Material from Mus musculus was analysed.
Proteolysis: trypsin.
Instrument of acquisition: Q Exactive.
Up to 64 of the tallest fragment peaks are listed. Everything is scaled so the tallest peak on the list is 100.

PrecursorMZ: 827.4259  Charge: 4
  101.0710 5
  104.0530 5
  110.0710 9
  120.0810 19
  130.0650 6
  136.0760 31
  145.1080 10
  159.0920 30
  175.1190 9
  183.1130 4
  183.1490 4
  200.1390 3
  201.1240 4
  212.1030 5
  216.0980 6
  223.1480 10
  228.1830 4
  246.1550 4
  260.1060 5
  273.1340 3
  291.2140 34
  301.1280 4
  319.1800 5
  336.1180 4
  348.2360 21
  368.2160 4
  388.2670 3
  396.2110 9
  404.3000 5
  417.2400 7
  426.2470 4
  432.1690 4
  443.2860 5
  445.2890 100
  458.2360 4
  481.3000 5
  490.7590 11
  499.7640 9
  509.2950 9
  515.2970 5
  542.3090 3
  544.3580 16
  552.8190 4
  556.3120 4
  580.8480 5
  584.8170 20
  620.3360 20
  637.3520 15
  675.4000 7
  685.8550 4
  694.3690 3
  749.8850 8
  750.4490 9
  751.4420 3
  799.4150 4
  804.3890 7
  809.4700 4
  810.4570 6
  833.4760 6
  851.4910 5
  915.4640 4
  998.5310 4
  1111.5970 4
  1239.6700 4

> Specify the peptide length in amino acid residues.
The peptide has 28 residues.

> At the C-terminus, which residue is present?
K = lysine.

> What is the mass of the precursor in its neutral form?
3305.674 Da, which is the difference m/z − 1.00728 multiplied by 4.

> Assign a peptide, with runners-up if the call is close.
(+144.10)-GGHLQLTM(+15.99)LGAMQVSQYGDLANWMVPGK(+144.10)
P(correct): 99%
Lower-ranked matches: none close

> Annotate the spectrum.
101.0710 imm(Q) | 104.0530 imm(M) | 110.0710 imm(H) | 136.0760 imm(Y) | 145.1080 tag ion | 159.0920 imm(W) | 216.0980 int. SQ | 223.1480 y3++ | 260.1060 int. MQ | 273.1340 int. NW-CO | 291.2140 y1+ | 301.1280 int. NW | 319.1800 b5++ | 336.1180 int. YGD | 348.2360 y2+ | 368.2160 a3+ | 396.2110 b3+ | 417.2400 b7-H2O++ | 426.2470 b7++ | 432.1690 int. NWM | 445.2890 y3+ | 481.3000 a4+ | 490.7590 b8-H2O++ | 499.7640 b8++ | 509.2950 b4+ | 544.3580 y4+ | 556.3120 b9++ | 584.8170 b10++ | 620.3360 b11++ | 637.3520 b5+ | 675.4000 y5+ | 685.8550 b12++ | 749.8850 b13++ | 799.4150 b14++ | 833.4760 b7-H2O+ | 851.4910 b7+ | 998.5310 b8+ | 1111.5970 b9+ | 1239.6700 b11+

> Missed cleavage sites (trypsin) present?
Missed cleavages: none.